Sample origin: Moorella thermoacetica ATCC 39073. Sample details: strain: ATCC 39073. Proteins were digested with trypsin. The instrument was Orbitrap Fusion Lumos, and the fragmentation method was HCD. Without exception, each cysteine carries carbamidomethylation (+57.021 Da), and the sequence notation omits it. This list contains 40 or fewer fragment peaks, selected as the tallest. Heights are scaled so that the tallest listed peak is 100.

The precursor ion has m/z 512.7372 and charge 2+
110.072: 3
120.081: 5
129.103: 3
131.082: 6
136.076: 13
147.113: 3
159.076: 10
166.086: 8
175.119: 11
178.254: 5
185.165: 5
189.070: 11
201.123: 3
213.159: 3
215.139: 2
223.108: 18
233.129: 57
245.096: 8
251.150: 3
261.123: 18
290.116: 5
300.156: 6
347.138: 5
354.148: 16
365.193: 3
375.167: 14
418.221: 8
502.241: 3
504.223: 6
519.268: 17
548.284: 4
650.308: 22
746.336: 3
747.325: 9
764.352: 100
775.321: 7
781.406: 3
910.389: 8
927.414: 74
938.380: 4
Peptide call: PYNMTGWR [secure, 99%]
Share of listed intensity explained: 76%
Bonds covered: 6 of 7
Observed mass: 1023.460 Da
Assigned peaks:
internal TG-CO 131.082
immonium Y 136.076
internal TG 159.076
y1 175.119
a2 233.129
b2 261.123
internal MTG 290.116
internal NMT 347.138
b3 375.167
y3 418.221
y4-NH3 502.241
precursor-NH3²⁺ 504.223
y4 519.268
y5 650.308
y6-H2O 746.336
y6-NH3 747.325
y6 764.352
y7-NH3 910.389
y7 927.414